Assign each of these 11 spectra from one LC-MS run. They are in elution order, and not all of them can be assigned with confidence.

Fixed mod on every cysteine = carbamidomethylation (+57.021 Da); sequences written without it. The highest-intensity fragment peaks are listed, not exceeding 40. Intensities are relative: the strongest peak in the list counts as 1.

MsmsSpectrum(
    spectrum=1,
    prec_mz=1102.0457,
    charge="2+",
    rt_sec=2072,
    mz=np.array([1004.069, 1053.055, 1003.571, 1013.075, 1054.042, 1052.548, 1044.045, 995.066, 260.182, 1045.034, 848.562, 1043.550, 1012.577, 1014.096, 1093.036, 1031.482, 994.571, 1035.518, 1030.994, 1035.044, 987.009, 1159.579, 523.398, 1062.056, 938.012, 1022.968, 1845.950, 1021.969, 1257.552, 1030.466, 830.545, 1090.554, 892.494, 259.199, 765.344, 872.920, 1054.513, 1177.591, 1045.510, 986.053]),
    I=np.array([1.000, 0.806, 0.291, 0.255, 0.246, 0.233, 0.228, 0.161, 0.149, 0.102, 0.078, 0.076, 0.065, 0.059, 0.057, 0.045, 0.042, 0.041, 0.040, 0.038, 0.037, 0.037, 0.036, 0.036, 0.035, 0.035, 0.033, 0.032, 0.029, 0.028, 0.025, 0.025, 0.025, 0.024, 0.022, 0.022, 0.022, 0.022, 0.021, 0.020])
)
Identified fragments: y4 = 523.398 | y7 +PVE = 848.562 | b2 +R[Label:13C(6)]P = 260.182 | b7 = 892.494 | y7-H2O = 830.545 | y15-H3PO4 = 1845.950 | b9-H3PO4 = 1090.554 | b10-H3PO4 = 1257.552 | b14-H3PO4^2 = 872.920 | precursor-H3PO4^2 = 1053.055 | precursor-H2O^2 = 1093.036
First choice: R[Label:13C(6)]PNK[Label:2H(4)]QEES[Phospho]ES[Phospho]PVER[Label:13C(6)]PLK[Label:2H(4)]
Chance of being right: 0.90
Theoretical neutral mass: 2202.0726 Da | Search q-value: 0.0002

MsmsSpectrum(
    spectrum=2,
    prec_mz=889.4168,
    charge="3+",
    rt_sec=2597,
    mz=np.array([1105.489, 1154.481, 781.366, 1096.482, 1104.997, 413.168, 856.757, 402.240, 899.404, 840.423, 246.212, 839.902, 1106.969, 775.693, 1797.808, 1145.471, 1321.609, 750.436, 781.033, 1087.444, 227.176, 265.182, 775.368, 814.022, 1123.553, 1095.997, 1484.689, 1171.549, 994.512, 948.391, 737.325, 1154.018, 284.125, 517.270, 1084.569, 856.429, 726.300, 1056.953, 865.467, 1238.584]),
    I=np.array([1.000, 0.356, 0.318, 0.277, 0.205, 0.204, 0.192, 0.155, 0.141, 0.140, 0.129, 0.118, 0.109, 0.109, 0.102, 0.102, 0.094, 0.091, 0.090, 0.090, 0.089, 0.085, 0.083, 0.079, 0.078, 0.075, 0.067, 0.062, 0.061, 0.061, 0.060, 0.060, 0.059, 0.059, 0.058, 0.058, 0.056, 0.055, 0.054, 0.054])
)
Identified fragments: y2 +NK[Label:2H(4)] = 265.182 | y3 +H = 402.240 | y4 +D = 517.270 | y6 +TK[Label:2H(4)] = 750.436 | y7 +D = 865.467 | y8 +E = 994.512 | y9 +E = 1123.553 | y10 +D = 1238.584 | y15^2 = 948.391 | y19^2 = 1154.481 | b2 +LL = 227.176 | y11-H3PO4 = 1321.609 | y12-H3PO4 = 1484.689 | y15-H3PO4 = 1797.808 | y15-H3PO4^2 = 899.404 | y18-H3PO4^2 = 1056.953 | y19-H3PO4^2 = 1105.489 | y19-H2O^2 = 1145.471 | y20-H3PO4^2 = 1171.549 | precursor-H3PO4^3 = 856.757 | internal-LK[Label:2H(4)] = 246.212 | internal-PGE = 284.125 | internal-PGEE = 413.168
First choice: LLK[Label:2H(4)]PGEEPSEYT[Phospho]DEEDTK[Label:2H(4)]DHNK[Label:2H(4)]
Chance of being right: 0.85
Runners-up: LLK[Label:2H(4)]PGEEPS[Phospho]EYTDEEDTK[Label:2H(4)]DHNK[Label:2H(4)] (confidence 0.10)
Theoretical neutral mass: 2665.2186 Da | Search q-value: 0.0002

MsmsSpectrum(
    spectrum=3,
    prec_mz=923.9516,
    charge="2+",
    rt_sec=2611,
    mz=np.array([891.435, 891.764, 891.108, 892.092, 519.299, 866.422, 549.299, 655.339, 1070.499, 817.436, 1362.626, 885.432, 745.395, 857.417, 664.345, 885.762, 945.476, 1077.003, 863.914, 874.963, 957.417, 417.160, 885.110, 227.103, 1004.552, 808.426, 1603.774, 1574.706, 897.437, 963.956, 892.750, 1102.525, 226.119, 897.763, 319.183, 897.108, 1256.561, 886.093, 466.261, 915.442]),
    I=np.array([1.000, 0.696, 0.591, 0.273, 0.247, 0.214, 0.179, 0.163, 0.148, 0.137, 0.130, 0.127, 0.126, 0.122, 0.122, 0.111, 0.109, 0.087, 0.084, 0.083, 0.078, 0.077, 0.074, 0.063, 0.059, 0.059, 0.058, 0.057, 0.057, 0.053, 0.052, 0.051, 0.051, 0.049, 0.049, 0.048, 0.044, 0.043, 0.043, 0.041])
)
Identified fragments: b3 +SR[Label:13C(6)]S[Phospho] = 417.160 | b8 = 957.417 | b9 +I = 1070.499 | b11 +GE = 1256.561 | b14 +NTK[Label:2H(4)] = 1603.774 | b15^2 +Q = 866.422 | y2-H2O = 226.119 | y2-NH3 = 227.103 | b3-H3PO4 = 319.183 | b15-H3PO4^2 = 817.436 | b15-H2O^2 = 857.417 | precursor-H3PO4^2 = 874.963 | precursor-NH3^2 = 915.442
First choice: SR[Label:13C(6)]S[Phospho]PESQVIGENTK[Label:2H(4)]QP
Chance of being right: 0.70
Runners-up: S[Phospho]R[Label:13C(6)]SPESQVIGENTK[Label:2H(4)]QP (confidence 0.15)

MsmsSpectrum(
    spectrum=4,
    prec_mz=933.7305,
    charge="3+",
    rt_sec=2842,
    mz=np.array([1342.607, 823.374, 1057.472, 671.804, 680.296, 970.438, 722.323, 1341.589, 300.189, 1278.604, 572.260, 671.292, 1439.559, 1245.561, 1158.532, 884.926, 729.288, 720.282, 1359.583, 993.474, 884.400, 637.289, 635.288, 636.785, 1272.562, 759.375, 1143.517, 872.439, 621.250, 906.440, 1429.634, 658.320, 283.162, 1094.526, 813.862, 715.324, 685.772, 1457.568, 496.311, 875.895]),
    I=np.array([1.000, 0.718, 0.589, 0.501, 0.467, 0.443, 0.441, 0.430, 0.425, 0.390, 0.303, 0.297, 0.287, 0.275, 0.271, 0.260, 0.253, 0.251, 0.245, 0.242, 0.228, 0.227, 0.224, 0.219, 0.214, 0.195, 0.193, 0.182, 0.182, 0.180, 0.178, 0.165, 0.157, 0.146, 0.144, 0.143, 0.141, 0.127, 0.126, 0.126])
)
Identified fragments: y5 = 635.288 | y6 +S = 722.323 | y7 +T = 823.374 | y8 +F = 970.438 | y9 +S = 1057.472 | y10 +T = 1158.532 | y11 +S = 1245.561 | y12 +P = 1342.607 | y12^2 = 671.804 | y13 +S = 1429.634 | y13^2 = 715.324 | b2 +HR[Label:13C(6)] = 300.189 | b4 +PV = 496.311 | b8 = 872.439 | b11^2 +S[Phospho]SD = 621.250 | b12^2 +E = 685.772 | b13 +S = 1457.568 | b13^2 = 729.288 | y7-CH4SO = 759.375 | y8-CH4SO = 906.440 | y9-CH4SO = 993.474 | y10-CH4SO = 1094.526 | y12-CH4SO = 1278.604 | b2-NH3 = 283.162 | b11-H3PO4 = 1143.517 | b11-H3PO4^2 = 572.260 | b12-H3PO4 = 1272.562 | b12-H3PO4^2 = 636.785 | b13-H3PO4 = 1359.583 | b13-H2O = 1439.559 | b13-H3PO4^2 = 680.296 | b13-H2O^2 = 720.282 | b12-H3PO4^2 13C = 637.289
First choice: HR[Label:13C(6)]PVSSSDS[Phospho]SDESPSTSFTSGSM[Oxidation]YR[Label:13C(6)]
Chance of being right: 0.45
Runners-up: HR[Label:13C(6)]PVSSSDSS[Phospho]DESPSTSFTSGSM[Oxidation]YR[Label:13C(6)] (confidence 0.30); HR[Label:13C(6)]PVS[Phospho]SSDSSDESPSTSFTSGSM[Oxidation]YR[Label:13C(6)] (confidence 0.05); HR[Label:13C(6)]PVSSS[Phospho]DSSDESPSTSFTSGSM[Oxidation]YR[Label:13C(6)] (confidence 0.05)

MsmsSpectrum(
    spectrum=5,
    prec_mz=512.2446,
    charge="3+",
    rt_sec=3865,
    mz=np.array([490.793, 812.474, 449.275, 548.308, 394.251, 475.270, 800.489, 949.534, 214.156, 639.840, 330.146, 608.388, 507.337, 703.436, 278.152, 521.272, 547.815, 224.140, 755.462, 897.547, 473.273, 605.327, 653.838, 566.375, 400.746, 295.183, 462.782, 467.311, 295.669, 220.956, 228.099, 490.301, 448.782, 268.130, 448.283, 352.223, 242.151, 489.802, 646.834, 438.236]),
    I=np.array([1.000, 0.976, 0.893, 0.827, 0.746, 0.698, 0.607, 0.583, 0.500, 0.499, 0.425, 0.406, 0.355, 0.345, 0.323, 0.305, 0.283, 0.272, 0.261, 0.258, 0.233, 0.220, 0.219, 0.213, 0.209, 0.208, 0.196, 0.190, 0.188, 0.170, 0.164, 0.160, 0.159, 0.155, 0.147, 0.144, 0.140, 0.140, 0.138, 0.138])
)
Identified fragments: y2 +NR[Label:13C(6)] = 295.183 | y3 +V = 394.251 | y4 +I = 507.337 | y5 +T = 608.388 | y7 +GF = 812.474 | y8 +H = 949.534 | y8^2 = 475.270 | y10^2 +PY = 605.327 | y11-H3PO4^2 = 639.840 | b3-H3PO4 = 228.099
First choice: SAS[Phospho]PYHGFTIVNR[Label:13C(6)]
Chance of being right: 0.98
Theoretical neutral mass: 1533.7073 Da

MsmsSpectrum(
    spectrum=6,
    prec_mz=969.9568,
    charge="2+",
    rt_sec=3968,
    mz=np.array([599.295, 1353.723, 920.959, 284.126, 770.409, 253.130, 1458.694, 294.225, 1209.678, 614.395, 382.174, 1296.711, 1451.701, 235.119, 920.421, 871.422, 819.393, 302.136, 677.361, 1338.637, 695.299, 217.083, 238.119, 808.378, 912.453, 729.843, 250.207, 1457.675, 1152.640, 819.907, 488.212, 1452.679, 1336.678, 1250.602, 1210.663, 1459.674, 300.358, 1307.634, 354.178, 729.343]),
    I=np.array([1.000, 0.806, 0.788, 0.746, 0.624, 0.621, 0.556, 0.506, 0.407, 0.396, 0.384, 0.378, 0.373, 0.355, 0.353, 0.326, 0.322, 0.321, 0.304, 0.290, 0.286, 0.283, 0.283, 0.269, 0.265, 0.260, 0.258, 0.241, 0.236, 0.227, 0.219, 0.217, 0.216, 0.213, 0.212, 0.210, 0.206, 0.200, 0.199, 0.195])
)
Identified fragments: y2 +VK[Label:2H(4)] = 250.207 | y5 +NHL = 614.395 | y12 = 1307.634 | y14 +GS = 1451.701 | y15^2 +W = 819.393 | b3 +DSV = 302.136 | b4 +W = 488.212 | y11-H3PO4 = 1152.640 | y12-H3PO4 = 1209.678 | y13-H3PO4 = 1296.711 | y14-H3PO4 = 1353.723 | y14-H3PO4^2 = 677.361 | y15-H3PO4^2 = 770.409 | b3-H2O = 284.126
First choice: DSVWGSGGGQQS[Phospho]VNHLVK[Label:2H(4)]
Chance of being right: 0.90
Theoretical neutral mass: 1937.8935 Da | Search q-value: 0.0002

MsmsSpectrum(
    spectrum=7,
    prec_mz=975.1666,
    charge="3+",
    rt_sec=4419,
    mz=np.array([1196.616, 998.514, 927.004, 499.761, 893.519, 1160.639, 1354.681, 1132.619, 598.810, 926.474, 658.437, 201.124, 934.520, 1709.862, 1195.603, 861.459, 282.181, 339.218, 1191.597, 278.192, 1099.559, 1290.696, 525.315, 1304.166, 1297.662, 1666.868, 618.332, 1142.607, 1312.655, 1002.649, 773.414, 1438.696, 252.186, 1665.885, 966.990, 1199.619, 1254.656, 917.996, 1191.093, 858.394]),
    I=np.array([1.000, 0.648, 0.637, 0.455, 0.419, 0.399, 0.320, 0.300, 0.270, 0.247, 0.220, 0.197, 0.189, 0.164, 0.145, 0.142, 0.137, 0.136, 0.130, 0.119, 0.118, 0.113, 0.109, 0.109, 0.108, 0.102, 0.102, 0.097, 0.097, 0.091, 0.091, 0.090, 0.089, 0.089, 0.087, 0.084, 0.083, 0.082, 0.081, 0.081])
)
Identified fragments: y2 +TK[Label:2H(4)] = 252.186 | y3 +S = 339.218 | y5 +SV = 525.315 | y7 +TM[Oxidation] = 773.414 | y9 +PQ = 998.514 | y9^2 = 499.761 | y10 +T = 1099.559 | y11 +P = 1196.616 | y11^2 = 598.810 | y12 +T = 1297.662 | y13 +G = 1354.681 | y16 +PTL = 1665.885 | y22^2 = 1191.093 | y25^2 +GSV = 1312.655 | b2 +LS = 201.124 | b9 = 893.519 | y9-CH4SO = 934.520 | y11-CH4SO = 1132.619 | y19-H3PO4^2 = 966.990 | b3-H2O = 282.181 | b12-H3PO4 = 1160.639 | b14-H2O = 1438.696 | b17-H2O = 1709.862 | y22^2 13C = 1191.597
First choice: LSVGSVTSR[Label:13C(6)]PST[Phospho]PTLGTPTPQTM[Oxidation]SVSTK[Label:2H(4)]
Chance of being right: 0.60
Runners-up: LSVGSVTSR[Label:13C(6)]PS[Phospho]TPTLGTPTPQTM[Oxidation]SVSTK[Label:2H(4)] (confidence 0.35)

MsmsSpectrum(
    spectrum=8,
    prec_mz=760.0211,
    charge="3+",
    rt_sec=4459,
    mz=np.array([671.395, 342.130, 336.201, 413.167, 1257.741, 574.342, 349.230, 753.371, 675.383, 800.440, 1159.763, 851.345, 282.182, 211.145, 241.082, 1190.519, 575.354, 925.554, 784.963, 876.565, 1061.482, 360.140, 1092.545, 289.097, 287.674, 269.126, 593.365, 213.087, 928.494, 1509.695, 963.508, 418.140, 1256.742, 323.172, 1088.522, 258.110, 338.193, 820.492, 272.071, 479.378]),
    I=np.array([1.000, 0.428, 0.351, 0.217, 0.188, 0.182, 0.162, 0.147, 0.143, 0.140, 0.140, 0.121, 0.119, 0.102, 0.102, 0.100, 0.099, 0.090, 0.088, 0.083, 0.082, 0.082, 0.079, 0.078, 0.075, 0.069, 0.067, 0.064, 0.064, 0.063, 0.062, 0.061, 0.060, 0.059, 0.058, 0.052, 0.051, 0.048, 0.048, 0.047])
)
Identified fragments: y3 +PAR[Label:13C(6)] = 349.230 | y5 +PQ = 574.342 | y5^2 = 287.674 | y6 +P = 671.395 | y6^2 = 336.201 | y7 +E = 800.440 | y8 +Q = 928.494 | y9 +C = 1088.522 | b7 = 851.345 | b9 +PI = 1061.482 | b10 +E = 1190.519 | b3-H2O = 269.126 | b7-H3PO4 = 753.371 | b9-H3PO4 = 963.508 | b10-H3PO4 = 1092.545 | b13-H3PO4 = 1509.695 | internal-PI = 211.145 | internal-QE = 258.110 | internal-CQ = 289.097 | internal-PPQ = 323.172 | internal-ECQ = 418.140
First choice: ANTLS[Phospho]HFPIECQEPPQPAR[Label:13C(6)]
Chance of being right: 0.55
Runners-up: ANT[Phospho]LSHFPIECQEPPQPAR[Label:13C(6)] (confidence 0.35)

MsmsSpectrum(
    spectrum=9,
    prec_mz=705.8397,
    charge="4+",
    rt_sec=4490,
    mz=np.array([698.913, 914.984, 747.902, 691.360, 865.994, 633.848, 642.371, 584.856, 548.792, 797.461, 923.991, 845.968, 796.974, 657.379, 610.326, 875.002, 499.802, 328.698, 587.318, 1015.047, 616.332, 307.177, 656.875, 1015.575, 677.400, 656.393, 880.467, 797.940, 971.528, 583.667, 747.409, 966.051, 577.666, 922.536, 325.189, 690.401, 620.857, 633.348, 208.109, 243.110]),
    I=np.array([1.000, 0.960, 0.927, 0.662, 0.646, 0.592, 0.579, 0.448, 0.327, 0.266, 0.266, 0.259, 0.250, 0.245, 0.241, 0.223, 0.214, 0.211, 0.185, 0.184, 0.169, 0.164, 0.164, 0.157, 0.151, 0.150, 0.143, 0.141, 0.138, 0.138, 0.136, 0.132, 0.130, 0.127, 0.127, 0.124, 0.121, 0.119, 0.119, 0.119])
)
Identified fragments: y5 = 656.393 | y5^2 = 328.698 | y8^2 +PR[Label:13C(6)]T[Phospho] = 548.792 | y10^2 +AV = 633.848 | y11^2 +D = 691.360 | y12^2 +L = 747.902 | y14^2 +PV = 845.968 | y8-H3PO4^2 = 499.802 | y10-H3PO4^2 = 584.856 | y11-H3PO4^2 = 642.371 | y12-H3PO4^2 = 698.913 | y14-H3PO4^2 = 796.974 | y15-H3PO4^2 = 880.467 | y16-H3PO4^2 = 923.991 | internal-NQ = 243.110
First choice: AGMSSNQSISS[Phospho]PVLDAVPR[Label:13C(6)]T[Phospho]PSR[Label:13C(6)]ER[Label:13C(6)]
Chance of being right: 0.80

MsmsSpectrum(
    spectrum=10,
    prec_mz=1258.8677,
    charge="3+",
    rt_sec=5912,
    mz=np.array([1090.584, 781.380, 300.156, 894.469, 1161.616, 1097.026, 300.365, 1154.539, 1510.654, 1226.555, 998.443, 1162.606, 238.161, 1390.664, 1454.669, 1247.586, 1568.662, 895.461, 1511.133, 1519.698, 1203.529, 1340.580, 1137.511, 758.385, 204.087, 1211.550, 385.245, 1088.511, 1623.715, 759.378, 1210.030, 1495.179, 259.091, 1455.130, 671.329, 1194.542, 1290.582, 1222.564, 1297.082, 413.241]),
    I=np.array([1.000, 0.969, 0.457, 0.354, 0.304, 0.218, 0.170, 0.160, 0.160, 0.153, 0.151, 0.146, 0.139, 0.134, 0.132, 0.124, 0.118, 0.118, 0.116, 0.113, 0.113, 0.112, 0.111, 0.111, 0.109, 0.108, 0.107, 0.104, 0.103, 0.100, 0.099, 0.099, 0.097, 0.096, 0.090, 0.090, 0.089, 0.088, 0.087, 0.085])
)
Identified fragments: y2 +GR[Label:13C(6)] = 238.161 | y7 = 781.380 | y8 +L = 894.469 | y10 +PV = 1090.584 | y11 +A = 1161.616 | y21^2 = 1203.529 | b3 +LAD = 300.156 | b4 +L = 413.241 | b6 +EE = 671.329 | y20-H3PO4^2 = 1097.026 | y20-NH3^2 = 1137.511 | y21-H3PO4^2 = 1154.539 | y21-H2O^2 = 1194.542 | y22-H3PO4^2 = 1247.586 | b9-H3PO4 = 998.443 | a4 = 385.245 | internal-EE = 259.091
First choice: LADLEEES[Phospho]ESWDNS[Phospho]EAEEEEK[Label:2H(4)]APVLPESTEGR[Label:13C(6)]
Chance of being right: 0.70
Runners-up: LADLEEESES[Phospho]WDNS[Phospho]EAEEEEK[Label:2H(4)]APVLPESTEGR[Label:13C(6)] (confidence 0.20)

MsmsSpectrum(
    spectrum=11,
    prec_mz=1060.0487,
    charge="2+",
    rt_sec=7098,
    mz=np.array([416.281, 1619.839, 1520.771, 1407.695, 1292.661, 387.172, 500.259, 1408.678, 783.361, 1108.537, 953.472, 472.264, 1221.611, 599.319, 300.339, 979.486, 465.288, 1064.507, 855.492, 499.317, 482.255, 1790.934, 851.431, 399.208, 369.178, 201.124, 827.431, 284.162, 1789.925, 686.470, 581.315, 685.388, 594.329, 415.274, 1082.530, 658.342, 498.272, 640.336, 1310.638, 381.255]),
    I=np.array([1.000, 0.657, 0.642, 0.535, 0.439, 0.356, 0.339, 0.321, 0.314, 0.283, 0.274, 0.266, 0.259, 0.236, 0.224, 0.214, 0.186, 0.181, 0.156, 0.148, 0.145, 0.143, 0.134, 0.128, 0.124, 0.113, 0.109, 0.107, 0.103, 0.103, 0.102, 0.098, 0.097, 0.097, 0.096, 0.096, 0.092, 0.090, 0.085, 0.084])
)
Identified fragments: y4 = 465.288 | y5 +E = 594.329 | y7 +QE = 851.431 | y8 +Q = 979.486 | y9 +E = 1108.537 | y10 +L = 1221.611 | y11 +A = 1292.661 | y12 +D = 1407.695 | y13 +L = 1520.771 | y14 +V = 1619.839 | y16 +GI = 1789.925 | b4 = 387.172 | b5 +I = 500.259 | b6 +V = 599.319 | b8 +LD = 827.431 | b6-H2O = 581.315 | internal-PMGI = 399.208 | internal-PMGIV = 498.272 | y16 13C = 1790.934
First choice: TPMGIVLDALEQQEEGINR[Label:13C(6)]
Chance of being right: 0.99
Theoretical neutral mass: 2118.0722 Da | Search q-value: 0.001

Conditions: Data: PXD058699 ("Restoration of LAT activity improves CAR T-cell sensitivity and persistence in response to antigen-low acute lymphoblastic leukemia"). The biological source of the sample is Homo sapiens. The study asks why CD22BBz CAR T-cells respond poorly to antigen-low leukemia, using SILAC phosphoproteomics. CD22BBz CAR Jurkat cells were co-incubated for 15 minutes with NALM6 cells expressing wild-type or low CD22. Heavy and light CAR-Jurkat cells were mixed per replicate, with label-flip in two of four replicates. The sample: strain: Jurkat (CD22BBz CAR clone) co-incubated with NALM6; material: cells; time: 15 min co-incubation; extract: phosphopeptides (TiO2 and Fe-NTA enrichment); fraction: high pH fraction 11. The digestion used trypsin. Fragment spectra were generated by HCD and measured on Q Exactive HF-X.